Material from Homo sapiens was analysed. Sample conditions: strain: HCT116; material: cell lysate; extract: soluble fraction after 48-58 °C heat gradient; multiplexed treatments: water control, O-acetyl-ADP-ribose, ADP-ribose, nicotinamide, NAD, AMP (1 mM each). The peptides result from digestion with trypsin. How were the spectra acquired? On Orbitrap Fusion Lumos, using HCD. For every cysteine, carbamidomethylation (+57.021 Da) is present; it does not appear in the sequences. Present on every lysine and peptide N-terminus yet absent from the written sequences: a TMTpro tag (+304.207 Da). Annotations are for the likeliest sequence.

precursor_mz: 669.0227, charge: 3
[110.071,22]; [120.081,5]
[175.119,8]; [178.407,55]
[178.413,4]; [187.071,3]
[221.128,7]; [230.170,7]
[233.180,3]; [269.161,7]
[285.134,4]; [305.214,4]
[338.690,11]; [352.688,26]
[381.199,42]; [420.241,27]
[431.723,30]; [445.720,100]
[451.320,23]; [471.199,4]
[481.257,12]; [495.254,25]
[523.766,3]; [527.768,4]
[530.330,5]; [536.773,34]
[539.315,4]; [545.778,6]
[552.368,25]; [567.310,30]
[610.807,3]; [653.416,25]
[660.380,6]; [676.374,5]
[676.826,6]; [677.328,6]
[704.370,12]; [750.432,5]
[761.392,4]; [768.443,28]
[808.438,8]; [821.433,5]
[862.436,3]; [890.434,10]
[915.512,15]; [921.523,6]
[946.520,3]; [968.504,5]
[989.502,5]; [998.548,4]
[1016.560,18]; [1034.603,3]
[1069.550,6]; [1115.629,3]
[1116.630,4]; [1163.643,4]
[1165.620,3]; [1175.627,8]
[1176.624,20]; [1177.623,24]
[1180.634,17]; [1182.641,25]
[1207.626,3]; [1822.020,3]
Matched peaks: y1 451.320 | y2 552.368 | y3 653.416 | y4 768.443 | y5 915.512 | y6 1016.560 | y7 1115.629 | b1 420.241 | b2 567.310 | b3 704.370 | b3 2+ 352.688 | b4 761.392 | b4 2+ 381.199 | b5 890.434 | b5 2+ 445.720 | b6 989.502 | b6 2+ 495.254 | b7 2+ 545.778 | b9 2+ 676.826 | y4-H2O 750.432 | y6-H2O 998.548 | b7-H2O 2+ 536.773 | a2 539.315 | a3 676.374 | a5 862.436 | internal-GE 187.071 | internal-FH 285.134 | internal-FHGE 471.199 | imm(H) 110.071 | imm(F) 120.081 | whole tag 305.214 | b9 2+ isotope 677.328 | y7 isotope 1116.630
Suggested sequence: DFHGEVTFDTTK
How sure: 99%
Not ruled out: n/a
Modifications: only the fixed ones; Precursor error: +0.7 ppm; Explained intensity: 64%; Backbone bonds with an ion: 11 of 11; Measured neutral mass: 2004.046 Da; Specificity: one end was not made by the enzyme; Residues whose order the peaks leave open: none